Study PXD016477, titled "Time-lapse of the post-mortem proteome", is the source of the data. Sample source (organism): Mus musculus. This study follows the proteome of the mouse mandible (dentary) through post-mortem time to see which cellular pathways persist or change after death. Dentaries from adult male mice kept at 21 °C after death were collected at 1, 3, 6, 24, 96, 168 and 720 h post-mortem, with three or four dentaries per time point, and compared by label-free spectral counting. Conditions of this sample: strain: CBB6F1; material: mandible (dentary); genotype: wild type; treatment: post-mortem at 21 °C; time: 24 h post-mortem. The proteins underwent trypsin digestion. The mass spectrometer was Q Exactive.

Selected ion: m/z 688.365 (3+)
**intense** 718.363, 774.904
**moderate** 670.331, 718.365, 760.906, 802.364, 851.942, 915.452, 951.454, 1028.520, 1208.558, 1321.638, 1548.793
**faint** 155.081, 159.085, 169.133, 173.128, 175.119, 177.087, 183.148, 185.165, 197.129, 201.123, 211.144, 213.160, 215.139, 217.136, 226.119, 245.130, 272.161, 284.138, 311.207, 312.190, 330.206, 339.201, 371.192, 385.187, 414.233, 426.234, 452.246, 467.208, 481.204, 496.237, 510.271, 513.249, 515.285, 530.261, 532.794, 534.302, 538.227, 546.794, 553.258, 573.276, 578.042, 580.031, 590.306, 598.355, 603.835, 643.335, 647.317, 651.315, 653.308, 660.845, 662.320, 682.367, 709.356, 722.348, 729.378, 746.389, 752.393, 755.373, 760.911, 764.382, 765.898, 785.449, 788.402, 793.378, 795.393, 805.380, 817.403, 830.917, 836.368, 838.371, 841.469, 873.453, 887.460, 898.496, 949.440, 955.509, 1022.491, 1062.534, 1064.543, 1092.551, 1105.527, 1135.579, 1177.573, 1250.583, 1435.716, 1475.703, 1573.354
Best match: KVADALASAAGHLDDLPGALSA
Probability correct: 99%
Other possibilities: none found
Calculated mass: 2062.0695 Da | Intensity explained: 46% | Bonds covered: 11 of 21 | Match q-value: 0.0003 | Protein: Hemoglobin subunit alpha (Hba, P01942) | Taxon: Mus musculus | Termini: one end was not made by the enzyme | Order not shown by the fragments: K1-D4, A5-L6, A7-A10, L13-D14, P17-G18, S21-A22
Fragment ions: 177.087 = y2, 515.285 = y6, 414.233 = b4, 598.355 = b6, 898.496 = b10, 955.509 = b11, 546.794 = b12(2+), 660.845 = b14(2+), 1435.716 = b15, 718.363 = b15(2+), 1548.793 = b16, 774.904 = b16(2+), 851.942 = b18(2+), 887.460 = b19(2+), 272.161 = y3-18, 211.144 = b2-17, 709.356 = b15-18(2+), 765.898 = b16-18(2+), 682.367 = precursor-18(3+), 155.081 = internal PG, 173.128 = internal LS-28, 201.123 = internal LS, 226.119 = internal PGA, 339.201 = internal LPGA, 371.192 = internal ADAL, 426.234 = internal PGALS, 481.204 = internal HLDD